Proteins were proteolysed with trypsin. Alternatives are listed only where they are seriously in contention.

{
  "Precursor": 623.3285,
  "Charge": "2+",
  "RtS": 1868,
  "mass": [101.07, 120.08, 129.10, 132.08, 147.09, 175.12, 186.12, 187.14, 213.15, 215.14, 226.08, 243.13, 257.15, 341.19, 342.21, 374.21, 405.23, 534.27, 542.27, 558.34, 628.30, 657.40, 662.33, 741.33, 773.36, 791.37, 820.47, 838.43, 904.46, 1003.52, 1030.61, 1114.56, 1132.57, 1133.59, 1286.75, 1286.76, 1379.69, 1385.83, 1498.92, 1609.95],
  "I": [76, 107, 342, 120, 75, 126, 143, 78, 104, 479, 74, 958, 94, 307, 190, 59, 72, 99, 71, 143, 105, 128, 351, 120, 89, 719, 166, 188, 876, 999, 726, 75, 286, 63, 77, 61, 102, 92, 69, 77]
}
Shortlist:
#1 IEVLEQEMVR [0.99]
Molecular formula: C53H92N14O18S | Theoretical neutral mass: 1244.6435 Da | Backbone bonds with an ion: 8 of 9 | Measured neutral mass: 1244.642 Da
What each peak is: 101.07 is immonium Q; 175.12 is y1; 215.14 is a2; 243.13 is b2; 342.21 is b3; 405.23 is y3; 534.27 is y4; 662.33 is y5; 773.36 is y6-H2O; 791.37 is y6; 904.46 is y7; 1003.52 is y8; 1114.56 is y9-H2O; 1132.57 is y9